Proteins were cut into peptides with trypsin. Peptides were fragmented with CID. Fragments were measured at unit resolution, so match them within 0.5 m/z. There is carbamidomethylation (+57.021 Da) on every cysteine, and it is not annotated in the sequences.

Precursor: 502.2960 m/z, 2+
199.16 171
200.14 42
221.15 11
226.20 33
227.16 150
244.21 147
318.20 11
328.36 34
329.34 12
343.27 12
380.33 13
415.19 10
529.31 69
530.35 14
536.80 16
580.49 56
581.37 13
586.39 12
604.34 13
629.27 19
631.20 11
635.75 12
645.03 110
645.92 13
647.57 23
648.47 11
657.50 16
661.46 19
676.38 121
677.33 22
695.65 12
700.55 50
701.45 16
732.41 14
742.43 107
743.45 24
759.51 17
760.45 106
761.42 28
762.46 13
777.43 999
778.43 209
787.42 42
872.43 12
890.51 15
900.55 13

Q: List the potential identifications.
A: LITFEGVPK, 99%

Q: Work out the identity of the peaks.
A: 199.16 is a2+; 226.20 is y2-H2O+; 227.16 is b2+; 244.21 is y2+; 328.36 is b3+; 529.31 is y5+; 530.35 is y5+ iso1; 676.38 is y6+; 677.33 is y6+ iso1; 742.43 is b7-H2O+; 760.45 is b7+; 761.42 is b7+ iso1; 777.43 is y7+; 778.43 is y7+ iso1

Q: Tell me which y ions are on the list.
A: y2, y5, y6 and y7.

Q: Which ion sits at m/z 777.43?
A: Ion y7+ is the peak at m/z 777.43: the last 7 residues (TFEGVPK), charge 1+.